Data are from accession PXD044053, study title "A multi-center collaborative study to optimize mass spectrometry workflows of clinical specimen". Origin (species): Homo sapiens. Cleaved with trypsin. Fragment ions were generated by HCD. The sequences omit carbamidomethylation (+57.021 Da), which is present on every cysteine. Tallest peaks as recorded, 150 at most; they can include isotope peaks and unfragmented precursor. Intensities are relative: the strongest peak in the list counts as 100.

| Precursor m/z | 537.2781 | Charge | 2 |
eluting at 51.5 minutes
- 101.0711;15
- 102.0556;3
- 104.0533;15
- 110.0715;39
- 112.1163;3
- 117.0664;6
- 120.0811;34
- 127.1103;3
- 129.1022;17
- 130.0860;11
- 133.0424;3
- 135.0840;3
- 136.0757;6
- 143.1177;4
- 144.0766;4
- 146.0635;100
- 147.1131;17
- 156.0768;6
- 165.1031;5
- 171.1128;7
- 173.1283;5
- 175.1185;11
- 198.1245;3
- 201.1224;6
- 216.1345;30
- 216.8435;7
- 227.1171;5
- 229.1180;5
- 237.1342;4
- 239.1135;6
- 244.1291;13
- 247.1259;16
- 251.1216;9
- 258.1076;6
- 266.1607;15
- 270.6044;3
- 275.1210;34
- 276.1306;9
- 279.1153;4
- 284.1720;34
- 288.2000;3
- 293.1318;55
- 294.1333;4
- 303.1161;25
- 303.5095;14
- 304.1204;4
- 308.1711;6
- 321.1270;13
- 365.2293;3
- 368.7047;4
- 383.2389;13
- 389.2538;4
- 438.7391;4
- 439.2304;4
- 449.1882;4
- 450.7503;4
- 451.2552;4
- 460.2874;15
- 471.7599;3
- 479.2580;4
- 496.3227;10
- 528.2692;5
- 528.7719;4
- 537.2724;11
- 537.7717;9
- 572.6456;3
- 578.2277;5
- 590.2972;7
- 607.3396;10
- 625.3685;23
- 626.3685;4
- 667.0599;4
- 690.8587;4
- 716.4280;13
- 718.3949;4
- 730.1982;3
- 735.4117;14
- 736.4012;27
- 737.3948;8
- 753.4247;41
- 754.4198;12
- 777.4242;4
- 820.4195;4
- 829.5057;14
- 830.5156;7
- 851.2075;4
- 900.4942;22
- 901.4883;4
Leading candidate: (+42.01)-MFQEIVHK, 85% / anything else, 15%
PTMs: acetylation on the N-terminus
Calculated mass: 1072.5376 Da
Explained intensity: 62%
Backbone bonds with an ion: 7 of 7
From protein: Beta-Ala-His dipeptidase (CNDP1, Q96KN2)
Residues: 456-463
Taxon: Homo sapiens
Precursor neutral mass: 1072.542 Da
Annotation: 147.1131 y1; 284.1720 y2; 383.2389 y3; 496.3227 y4; 625.3685 y5; 753.4247 y6; 900.4942 y7; 450.7503 y7^2; 321.1270 b2; 449.1882 b3; 578.2277 b4; 129.1022 y1-H2O; 130.0860 y1-NH3; 266.1607 y2-H2O; 365.2293 y3-H2O; 735.4117 y6-H2O; 736.4012 y6-NH3; 368.7047 y6-NH3^2; 303.1161 b2-H2O; 146.0635 a1; 293.1318 a2; 528.2692 prec-H2O^2; 537.2724 prec^2; 237.1342 int(VH); 258.1076 int(QE); 479.2580 int(EIVH); 101.0711 immonium Q; 102.0556 immonium E; 104.0533 immonium M; 110.0715 immonium H; 120.0811 immonium F; 294.1333 a2 M+1; 304.1204 b2-H2O M+1; 451.2552 y7^2 M+1; 528.7719 prec-H2O^2 M+1; 537.7717 prec^2 M+1; 626.3685 y5 M+1